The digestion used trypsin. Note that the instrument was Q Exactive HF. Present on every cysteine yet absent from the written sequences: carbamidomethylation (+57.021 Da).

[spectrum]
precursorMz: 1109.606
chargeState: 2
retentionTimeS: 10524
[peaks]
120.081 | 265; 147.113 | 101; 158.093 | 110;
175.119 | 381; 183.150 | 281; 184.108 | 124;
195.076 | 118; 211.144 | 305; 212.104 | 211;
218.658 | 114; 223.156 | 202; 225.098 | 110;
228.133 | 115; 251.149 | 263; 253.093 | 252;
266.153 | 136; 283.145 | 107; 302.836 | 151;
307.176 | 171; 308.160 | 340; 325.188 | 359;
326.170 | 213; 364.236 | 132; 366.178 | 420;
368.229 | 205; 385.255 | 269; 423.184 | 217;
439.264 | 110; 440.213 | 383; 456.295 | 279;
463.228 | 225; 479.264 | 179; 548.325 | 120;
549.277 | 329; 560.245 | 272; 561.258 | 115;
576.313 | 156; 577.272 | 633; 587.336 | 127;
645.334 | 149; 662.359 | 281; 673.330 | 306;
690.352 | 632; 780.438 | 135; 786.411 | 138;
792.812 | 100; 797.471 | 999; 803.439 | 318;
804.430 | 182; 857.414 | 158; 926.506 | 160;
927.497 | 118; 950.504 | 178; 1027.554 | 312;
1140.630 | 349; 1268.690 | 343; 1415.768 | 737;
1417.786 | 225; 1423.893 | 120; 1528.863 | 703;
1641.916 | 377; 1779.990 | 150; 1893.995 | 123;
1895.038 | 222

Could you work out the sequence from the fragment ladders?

A precursor at m/z 1109.606 with charge 2+ means a neutral mass of 2217.197 Da.

y series from the C-terminal end, starting value H2O + H+ (19.018):
y1 175.119: +156.101 = R
y3 385.255: +210.136 = a gap, perhaps L/I + P
y4 456.295: +71.040 = A
y5 587.336: +131.041 = M
y7 797.471: +210.135 = a gap, perhaps L/I + P
y8 926.506: +129.035 = E
y9 1027.554: +101.048 = T
y10 1140.630: +113.076 = L/I
y11 1268.690: +128.060 = Q
y12 1415.768: +147.078 = F
y13 1528.863: +113.095 = L/I
From the last y ion up to MH+: 689.34 = a gap that this step does not resolve

b series from the N-terminal end, starting value H+ (1.007):
b2 212.104: +211.097 = a gap, perhaps N + P
b3 325.188: +113.084 = L/I
b4 440.213: +115.025 = D
b5 577.272: +137.059 = H
b6 690.352: +113.080 = L/I
b7 803.439: +113.087 = L/I
b8 950.504: +147.065 = F

Putting the steps together: [211.097]LDHLLFQLTE[210.135]MA[210.136]R. This is not a full sequence. L = Leu or Ile.

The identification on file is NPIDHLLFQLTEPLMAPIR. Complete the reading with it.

211.097 = NP (calculated 211.096)
210.135 = PL (calculated 210.137)
210.136 = PI (calculated 210.137)
Calculated mass 2217.198 Da; observed 2217.197 Da.

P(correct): 0.99
Fragment ions: 797.471 is y7, 1415.768 is y12, 1528.863 is y13, 577.272 is b5, 690.352 is b6, 366.178 is IDH internal, 440.213 is b4, 175.119 is y1, 1641.916 is y14, 325.188 is b3, 1140.630 is y10, 1268.690 is y11, 308.160 is b3-17, 549.277 is a5, 803.439 is b7, 1027.554 is y9, 673.330 is b6-17, 211.144 is PI internal, 662.359 is a6, 183.150 is PI-28 internal, 456.295 is y4, 560.245 is b5-17, 385.255 is y3, 120.081 is Imm-F, 251.149 is HL internal, 253.093 is DH internal, 463.228 is PIDH internal, 423.184 is b4-17, 326.170 is PID internal, 212.104 is b2, 368.229 is y3-17, 223.156 is HL-28 internal, 950.504 is b8, 307.176 is b3-18, 926.506 is y8, 576.313 is PIDHL internal, 786.411 is b7-17, 780.438 is y7-17, 364.236 is HLL internal, 587.336 is y5, 184.108 is a2, 1893.995 is y16, 195.076 is b2-17, 225.098 is DH-28 internal, 439.264 is y4-17, 158.093 is y1-17